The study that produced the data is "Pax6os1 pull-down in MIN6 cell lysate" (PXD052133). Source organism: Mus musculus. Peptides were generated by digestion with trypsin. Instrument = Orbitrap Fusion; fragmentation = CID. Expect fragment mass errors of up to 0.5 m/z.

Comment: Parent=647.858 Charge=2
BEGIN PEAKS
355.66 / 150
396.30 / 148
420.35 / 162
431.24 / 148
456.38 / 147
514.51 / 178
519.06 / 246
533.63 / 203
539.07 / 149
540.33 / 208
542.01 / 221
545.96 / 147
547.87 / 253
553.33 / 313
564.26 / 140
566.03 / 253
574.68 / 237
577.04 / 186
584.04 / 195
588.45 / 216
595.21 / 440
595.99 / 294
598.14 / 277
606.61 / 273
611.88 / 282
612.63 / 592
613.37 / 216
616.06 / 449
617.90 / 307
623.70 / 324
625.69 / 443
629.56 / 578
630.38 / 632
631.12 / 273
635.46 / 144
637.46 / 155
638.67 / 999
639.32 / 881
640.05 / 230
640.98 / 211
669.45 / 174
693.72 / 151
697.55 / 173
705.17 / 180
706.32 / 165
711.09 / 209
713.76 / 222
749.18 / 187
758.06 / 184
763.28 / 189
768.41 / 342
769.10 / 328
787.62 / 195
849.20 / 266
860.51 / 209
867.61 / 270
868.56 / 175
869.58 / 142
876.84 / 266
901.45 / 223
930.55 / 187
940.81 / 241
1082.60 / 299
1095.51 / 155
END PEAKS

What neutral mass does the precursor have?
It is 1293.701 Da, since (m/z − 1.00728) × 2 gives that value.

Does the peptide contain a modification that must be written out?
Yes. What should be reported: a heavy SILAC label on K14.

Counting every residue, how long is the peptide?
14 residues in total.

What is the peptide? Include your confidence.
VLSGAVAAEAAEAK(+8) - probable, 95%

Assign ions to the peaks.
y7 at 697.55; y8 at 768.41; y9 at 867.61; y12 at 1082.60; y12++ at 542.01; b8 at 669.45; p-H2O++ at 638.67; y9 isotope at 868.56

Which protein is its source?
Spliceosome associated factor 3, U4/U6 recycling protein (Sart3, Q9JLI8), residues 38 to 51.

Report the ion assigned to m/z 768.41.
The m/z 768.41 peak is y8, meaning the last 8 residues (AAEAAEAK), charge 1+.